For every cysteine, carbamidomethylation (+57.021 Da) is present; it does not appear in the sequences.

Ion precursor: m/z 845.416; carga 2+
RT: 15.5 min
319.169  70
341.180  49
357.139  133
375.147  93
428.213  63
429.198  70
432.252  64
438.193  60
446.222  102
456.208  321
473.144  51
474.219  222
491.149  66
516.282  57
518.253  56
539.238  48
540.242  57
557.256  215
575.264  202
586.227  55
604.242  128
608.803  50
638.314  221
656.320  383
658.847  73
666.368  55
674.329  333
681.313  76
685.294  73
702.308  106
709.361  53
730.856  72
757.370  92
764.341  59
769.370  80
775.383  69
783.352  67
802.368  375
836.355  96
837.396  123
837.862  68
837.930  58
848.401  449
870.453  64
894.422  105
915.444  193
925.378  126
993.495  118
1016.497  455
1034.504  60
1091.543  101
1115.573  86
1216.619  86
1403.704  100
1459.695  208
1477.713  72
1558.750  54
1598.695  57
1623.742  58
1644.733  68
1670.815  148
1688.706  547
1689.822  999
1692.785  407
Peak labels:
mz,ion
319.169,y3 +SGR
432.252,y4 +I
802.368,y8
915.444,y9 +L
1016.497,y10 +T
1115.573,y11 +V
1216.619,y12 +T
608.803,y12²⁺
375.147,b4
474.219,b5 +V
575.264,b6 +T
674.329,b7 +V
775.383,b8 +T
357.139,b4-H2O
456.208,b5-H2O
557.256,b6-H2O
656.320,b7-H2O
757.370,b8-H2O
870.453,b9-H2O
446.222,a5
1689.822,precursor
Likeliest peptide: GTESVTVTLN[-17.0265]GTDISGR
Confidence: likely

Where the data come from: Sample: Akkermansia muciniphila ATCC BAA-835. The sample: strain: ATCC BAA-835; treatment: monoculture; medium: BHI base medium; material: cell pellet; time: 24 h. Enzymatic digestion was performed using trypsin. Source instrument: timsTOF Pro.